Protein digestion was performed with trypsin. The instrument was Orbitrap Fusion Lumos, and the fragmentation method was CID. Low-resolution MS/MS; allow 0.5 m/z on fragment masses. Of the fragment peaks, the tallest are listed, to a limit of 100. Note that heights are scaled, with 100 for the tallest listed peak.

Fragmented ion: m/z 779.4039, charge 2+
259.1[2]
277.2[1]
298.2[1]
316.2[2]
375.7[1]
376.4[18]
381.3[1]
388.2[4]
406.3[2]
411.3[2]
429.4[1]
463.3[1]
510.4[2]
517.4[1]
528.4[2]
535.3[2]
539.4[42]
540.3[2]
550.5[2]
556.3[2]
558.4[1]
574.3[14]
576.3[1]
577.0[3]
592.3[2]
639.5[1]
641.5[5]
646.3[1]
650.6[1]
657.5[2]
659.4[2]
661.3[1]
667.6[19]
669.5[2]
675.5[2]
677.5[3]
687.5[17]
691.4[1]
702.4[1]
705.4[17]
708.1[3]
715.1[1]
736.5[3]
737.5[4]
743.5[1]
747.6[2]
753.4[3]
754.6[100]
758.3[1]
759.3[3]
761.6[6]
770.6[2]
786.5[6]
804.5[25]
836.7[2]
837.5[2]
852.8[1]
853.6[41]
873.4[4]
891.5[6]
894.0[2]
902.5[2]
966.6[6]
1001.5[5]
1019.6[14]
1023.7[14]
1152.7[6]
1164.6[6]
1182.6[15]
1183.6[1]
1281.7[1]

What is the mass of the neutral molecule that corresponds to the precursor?
1556.793 Da = 2 × (m/z − 1.00728).

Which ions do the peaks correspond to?
376.4 [y1+]; 539.4 [y2+]; 667.6 [y3+]; 754.6 [y4+]; 853.6 [y5+]; 966.6 [y6+]; 1023.7 [y7+]; 1152.7 [y8+]; 577.0 [y8++]; 641.5 [y9++]; 406.3 [b3+]; 705.4 [b6+]; 804.5 [b7+]; 891.5 [b8+]; 1019.6 [b9+]; 1182.6 [b10+]; 736.5 [y4-H2O+]; 737.5 [y4-NH3+]; 836.7 [y5-NH3+]; 259.1 [b2-H2O+]; 388.2 [b3-H2O+]; 574.3 [b5-H2O+]; 687.5 [b6-H2O+]; 786.5 [b7-H2O+]; 873.4 [b8-H2O+]; 1001.5 [b9-H2O+]; 1164.6 [b10-H2O+]; 677.5 [a6+]; 770.6 [precursor-H2O++]; 540.3 [y2+ isotope]; 1183.6 [b10+ isotope]

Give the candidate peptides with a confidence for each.
EFEEGLVSQYK[TMT6plex], 0.99

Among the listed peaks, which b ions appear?
b3, b6, b7, b8, b9 and b10.